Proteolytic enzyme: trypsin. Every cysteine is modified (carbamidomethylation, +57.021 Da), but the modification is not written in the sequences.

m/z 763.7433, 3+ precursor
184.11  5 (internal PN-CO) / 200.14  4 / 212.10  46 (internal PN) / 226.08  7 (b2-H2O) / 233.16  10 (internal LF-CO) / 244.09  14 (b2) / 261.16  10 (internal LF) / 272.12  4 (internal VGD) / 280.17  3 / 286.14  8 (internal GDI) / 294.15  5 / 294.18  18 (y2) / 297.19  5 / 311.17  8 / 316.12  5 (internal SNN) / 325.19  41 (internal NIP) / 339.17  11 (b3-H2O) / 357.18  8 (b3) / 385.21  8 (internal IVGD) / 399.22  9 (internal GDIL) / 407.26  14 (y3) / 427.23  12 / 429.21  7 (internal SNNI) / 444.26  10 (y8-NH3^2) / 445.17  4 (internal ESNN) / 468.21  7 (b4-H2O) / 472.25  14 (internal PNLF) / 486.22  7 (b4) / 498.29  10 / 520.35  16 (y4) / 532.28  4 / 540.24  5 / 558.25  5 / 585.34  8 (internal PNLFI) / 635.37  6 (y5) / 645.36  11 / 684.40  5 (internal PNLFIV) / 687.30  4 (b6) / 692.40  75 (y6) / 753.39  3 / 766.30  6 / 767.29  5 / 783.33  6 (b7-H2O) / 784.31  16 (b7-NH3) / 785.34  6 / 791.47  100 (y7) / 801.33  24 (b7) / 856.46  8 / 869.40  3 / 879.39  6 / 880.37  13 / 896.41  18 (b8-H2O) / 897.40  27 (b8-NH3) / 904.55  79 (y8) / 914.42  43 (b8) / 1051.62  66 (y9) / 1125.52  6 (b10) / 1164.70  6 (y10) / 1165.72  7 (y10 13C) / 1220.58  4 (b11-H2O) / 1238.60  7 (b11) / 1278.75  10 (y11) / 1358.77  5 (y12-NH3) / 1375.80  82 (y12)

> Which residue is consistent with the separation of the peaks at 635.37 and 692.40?
A difference of 57.03 is observed; it matches glycine (G), residue mass 57.02.

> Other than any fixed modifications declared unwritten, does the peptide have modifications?
No.

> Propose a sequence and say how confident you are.
ENLESNNIPNLFIVGDILFK (prob. 99%)

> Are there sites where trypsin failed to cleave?
None.